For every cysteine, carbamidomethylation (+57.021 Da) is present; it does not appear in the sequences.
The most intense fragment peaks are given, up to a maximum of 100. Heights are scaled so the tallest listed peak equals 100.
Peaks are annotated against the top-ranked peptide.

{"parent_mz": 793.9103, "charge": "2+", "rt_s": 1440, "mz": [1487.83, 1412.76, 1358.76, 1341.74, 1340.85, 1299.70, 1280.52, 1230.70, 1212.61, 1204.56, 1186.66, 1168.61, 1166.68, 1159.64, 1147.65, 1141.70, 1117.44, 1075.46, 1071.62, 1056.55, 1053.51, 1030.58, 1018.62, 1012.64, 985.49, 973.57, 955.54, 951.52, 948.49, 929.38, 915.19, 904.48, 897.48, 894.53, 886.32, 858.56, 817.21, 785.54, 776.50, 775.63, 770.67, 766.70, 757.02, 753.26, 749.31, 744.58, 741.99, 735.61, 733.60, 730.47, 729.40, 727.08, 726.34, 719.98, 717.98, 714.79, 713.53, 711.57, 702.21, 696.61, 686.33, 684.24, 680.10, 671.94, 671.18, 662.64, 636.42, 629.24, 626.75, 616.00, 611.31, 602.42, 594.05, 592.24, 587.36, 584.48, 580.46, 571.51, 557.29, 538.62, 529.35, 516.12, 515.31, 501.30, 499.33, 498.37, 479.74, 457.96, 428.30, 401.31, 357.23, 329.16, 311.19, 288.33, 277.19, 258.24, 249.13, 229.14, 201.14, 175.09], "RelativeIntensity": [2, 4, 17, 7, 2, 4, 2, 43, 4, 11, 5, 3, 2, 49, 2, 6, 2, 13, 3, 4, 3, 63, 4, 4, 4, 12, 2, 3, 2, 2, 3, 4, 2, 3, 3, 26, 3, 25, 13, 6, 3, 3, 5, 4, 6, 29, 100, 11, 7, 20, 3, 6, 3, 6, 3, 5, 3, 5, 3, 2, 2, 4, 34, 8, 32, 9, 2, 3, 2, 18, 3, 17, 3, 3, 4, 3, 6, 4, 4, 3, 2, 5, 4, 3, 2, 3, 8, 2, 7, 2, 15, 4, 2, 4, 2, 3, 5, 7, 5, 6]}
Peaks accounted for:
m/z 175.09: y1+ +R
m/z 288.33: y2+ +I
m/z 401.31: y3+ +I
m/z 515.31: y4+ +N
m/z 602.42: y5+ +S
m/z 730.47: y6+ +Q
m/z 858.56: y7+ +K
m/z 973.57: y8+ +D
m/z 1030.58: y9+ +G
m/z 1159.64: y10+ +E
m/z 1230.70: y11+ +A
m/z 616.00: y11++
m/z 1358.76: y12+ +Q
m/z 680.10: y12++
m/z 1487.83: y13+ +E
m/z 744.58: y13++
m/z 229.14: b2+ +VE
m/z 357.23: b3+ +Q
m/z 428.30: b4+ +A
m/z 557.29: b5+ +E
m/z 729.40: b7+ +GD
m/z 985.49: b9+ +KQ
m/z 1186.66: b11+ +SN
m/z 1299.70: b12+ +I
m/z 1412.76: b13+ +I
m/z 498.37: y4-NH3+
m/z 584.48: y5-H2O+
m/z 713.53: y6-NH3+
m/z 955.54: y8-H2O+
m/z 1012.64: y9-H2O+
m/z 1141.70: y10-H2O+
m/z 1212.61: y11-H2O+
m/z 1341.74: y12-NH3+
m/z 671.18: y12-H2O++
m/z 735.61: y13-H2O++
m/z 1168.61: b11-H2O+
m/z 201.14: a2+
m/z 329.16: a3+
m/z 529.35: a5+
Possible peptides:
* VEQAEGDKQSNIIR (confidence 99%)
Elemental formula: C65H111N21O25
Calculated mass: 1585.8060 Da
Mass error: +0.0 ppm
Observed mass: 1585.806 Da

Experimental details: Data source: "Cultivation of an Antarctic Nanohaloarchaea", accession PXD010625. Sample details: run type: fraction series; organism: Candidatus Nanohaloarchaeum antarcticus with Halorubrum lacusprofundi (enrichment co-culture); material: cells (whole cell protein extract); extract: SDS-PAGE gel slice, in-gel trypsin digest; fraction: gel slice below 52 kDa. The proteins were cleaved with trypsin. Which instrument? Orbitrap Fusion Lumos. Expect fragment mass errors of up to 0.5 m/z.